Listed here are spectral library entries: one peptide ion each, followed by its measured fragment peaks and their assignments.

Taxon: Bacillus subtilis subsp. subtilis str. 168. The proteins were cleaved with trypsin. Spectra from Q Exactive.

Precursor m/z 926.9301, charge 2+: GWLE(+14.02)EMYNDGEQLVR
104.053:3[immonium M] 110.072:5 116.071:8 120.081:14 129.103:4
130.065:7 132.081:10 136.076:15[immonium Y] 147.113:3 155.118:2
159.092:8[immonium W] 171.113:2 175.119:28[y1] 183.150:5 187.087:8
197.129:3 199.180:4 200.140:14 204.134:3 210.274:2
210.299:3 211.144:3 213.159:2[int. LV] 216.114:22[a2] 227.103:3
227.176:3 228.134:5 229.155:16[int. LE(+14.02)-CO] 240.135:7 241.083:3
244.108:100[b2] 255.098:3[int. E(+14.02)E-H2O] 257.149:14[int. LE(+14.02)] 273.108:12[int. E(+14.02)E] 274.187:9[y2]
312.170:5 330.130:2 357.192:33[b3] 373.149:2 386.193:8[int. LE(+14.02)E]
387.272:6[y3] 392.196:3 404.148:3[int. E(+14.02)EM] 488.217:2 500.249:2[b4]
515.329:12[y4] 601.293:4 629.292:5[b5] 644.374:2[y5] 667.301:2
701.395:35[y6] 797.354:2 816.419:10[y7] 913.454:3 930.464:40[y8]
971.391:4 1093.524:55[y9] 1224.570:48[y10] 1227.519:4 1335.597:7[y11-H2O]
1353.606:45[y11] 1496.667:16[y12] 1498.662:4 1609.756:5[y13]
How sure: 90%

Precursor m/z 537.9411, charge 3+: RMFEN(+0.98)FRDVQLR
102.056:2[immonium E] 110.072:2 112.087:4[immonium R-NH3] 115.087:2 116.071:2
120.081:14[immonium F] 129.102:9 130.087:3 136.076:22 138.092:3
147.113:8 157.109:2[y1-H2O] 158.093:4[y1-NH3] 159.011:8 159.113:4
173.092:5 175.119:13[y1] 187.108:3 188.071:2 191.082:4
192.069:2 201.087:8 201.124:2 206.082:2 210.382:3
210.408:2 233.093:4 244.166:3 251.103:79 275.127:2
279.097:7 287.150:2 300.192:4 310.176:13 314.172:6
348.119:5 366.133:2 369.214:7 387.222:4 409.243:6
419.198:2 420.226:2 435.216:2[b3] 438.235:5 486.291:2
515.329:5[y4] 518.266:2 536.264:2[a4] 564.262:6[b4] 582.271:4
607.300:6 609.362:10 630.359:7[y5] 662.257:5[b5-NH3] 662.813:3[b10++]
664.366:12 679.287:49[b5] 708.429:4 763.431:3 795.463:23
876.512:2 933.528:100[y7] 1594.771:3 1611.807:26[precursor]
How sure: 99%

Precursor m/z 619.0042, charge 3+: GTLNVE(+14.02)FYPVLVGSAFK
116.071:10 119.050:7 120.081:33[immonium F] 129.102:10[y1-H2O] 130.087:4[y1-NH3]
131.082:3[a2] 133.086:2 136.076:100[immonium Y] 141.066:3[b2-H2O] 147.113:11[y1]
159.077:6[b2] 169.134:31[int. PV-CO] 175.119:4 185.165:7[int. VL-CO] 186.124:6[int. NV-CO]
187.145:4[int. TL-CO] 197.129:18[int. PV] 198.087:6[int. GSA-H2O] 213.161:2[int. VL] 214.119:4[int. NV]
215.140:5[int. TL] 216.098:4[int. GSA] 228.135:9[int. LN] 235.145:3 243.135:5[int. VE(+14.02)]
245.128:2 254.150:6[b3-H2O] 263.140:5[int. E(+14.02)F-CO] 273.124:4[int. E(+14.02)F-H2O] 276.172:2[y2-H2O]
291.133:4[int. E(+14.02)F] 294.181:14[y2] 310.213:11[int. PVL] 315.167:2[int. VGSA] 327.204:4[int. LNV]
329.184:2[int. TLN] 357.176:7[int. NVE(+14.02)] 365.218:4[y3] 440.254:2 452.250:4[y4]
459.277:4[y9++] 468.243:3[b5-NH3] 485.274:3[b5] 504.244:2[int. NVE(+14.02)F] 509.272:33[y5]
531.288:2 603.343:4 608.341:31[y6] 610.326:2[b6-H2O] 628.328:2[b6]
708.234:3 721.425:43[y7] 757.387:3[b7-H2O] 758.374:3[b7-NH3] 775.399:5[b7]
789.440:5 815.434:3 820.495:11[y8] 917.544:24[y9] 920.457:4[b8-H2O]
921.447:3 924.474:4 938.455:4[b8] 1080.594:5
How sure: 90%